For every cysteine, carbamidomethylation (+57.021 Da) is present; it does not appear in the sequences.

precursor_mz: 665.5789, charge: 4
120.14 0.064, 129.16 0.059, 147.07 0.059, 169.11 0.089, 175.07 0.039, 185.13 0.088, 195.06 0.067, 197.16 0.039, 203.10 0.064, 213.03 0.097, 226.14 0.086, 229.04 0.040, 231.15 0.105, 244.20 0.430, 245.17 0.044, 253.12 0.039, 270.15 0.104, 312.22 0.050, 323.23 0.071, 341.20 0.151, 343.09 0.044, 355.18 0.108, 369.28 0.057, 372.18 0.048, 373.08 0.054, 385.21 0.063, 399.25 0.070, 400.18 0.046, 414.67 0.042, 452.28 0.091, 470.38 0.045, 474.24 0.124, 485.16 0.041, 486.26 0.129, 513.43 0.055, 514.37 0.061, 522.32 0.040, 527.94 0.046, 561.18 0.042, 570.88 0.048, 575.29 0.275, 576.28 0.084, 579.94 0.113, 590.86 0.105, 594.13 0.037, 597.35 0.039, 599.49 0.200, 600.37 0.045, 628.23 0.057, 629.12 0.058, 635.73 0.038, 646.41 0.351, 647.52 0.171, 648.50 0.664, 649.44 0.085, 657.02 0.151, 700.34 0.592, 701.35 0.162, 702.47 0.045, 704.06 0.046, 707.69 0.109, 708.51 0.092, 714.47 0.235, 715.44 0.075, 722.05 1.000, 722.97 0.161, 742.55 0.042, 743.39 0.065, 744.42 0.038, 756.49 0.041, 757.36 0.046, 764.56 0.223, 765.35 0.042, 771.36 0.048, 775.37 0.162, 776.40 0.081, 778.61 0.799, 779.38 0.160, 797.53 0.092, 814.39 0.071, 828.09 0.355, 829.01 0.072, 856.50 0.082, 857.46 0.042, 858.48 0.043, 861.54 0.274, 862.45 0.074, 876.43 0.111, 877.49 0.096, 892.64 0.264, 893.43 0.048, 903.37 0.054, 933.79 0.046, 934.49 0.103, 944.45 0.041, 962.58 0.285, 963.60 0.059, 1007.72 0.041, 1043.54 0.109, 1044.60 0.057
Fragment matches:
120.14 → Imm-F
147.07 → y1
226.14 → y2-H2O
244.20 → y2
270.15 → b2
355.18 → y3-H2O
385.21 → b3
474.24 → y4
486.26 → a4
514.37 → b4
575.29 → y5
576.28 → y5 13C
590.86 → b10²⁺
646.41 → y6
647.52 → y6 13C
648.50 → b11²⁺
700.34 → b6
701.35 → b6 13C
722.05 → b12²⁺
757.36 → y7-H2O
775.37 → y7
776.40 → y7 13C
778.61 → b13²⁺
797.53 → y21³⁺ or b7
828.09 → b14²⁺
876.43 → y8
892.64 → b15²⁺
944.45 → b8
1043.54 → b9
1044.60 → b9 13C
Likeliest peptide: LRDEADPFVHDFIVETEATTEPK (prob. 99%)
Chemical formula: C118H179N29O41 | Precursor error: +1.9 ppm | Share of listed intensity explained: 55% | Bonds covered: 18 of 22 | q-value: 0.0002 | From protein: Glutamate dehydrogenase (SB4_11850, A0A147ISF8) | Position in protein: 549-571 | Order not fixed by the main ion series: L1-R2, A5-D6, P7-F8, T20-E21

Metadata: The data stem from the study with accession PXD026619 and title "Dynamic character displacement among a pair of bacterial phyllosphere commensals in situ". Organisms in this study: Rhizobium sp. Leaf68 and Sphingomonas sp. Leaf257. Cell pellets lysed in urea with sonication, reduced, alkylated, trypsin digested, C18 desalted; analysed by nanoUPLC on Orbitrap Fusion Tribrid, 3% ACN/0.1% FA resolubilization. Cleaved with trypsin. Fragmentation was carried out by HCD, with Orbitrap Fusion as the instrument. Fragment tolerance: 0.5 m/z.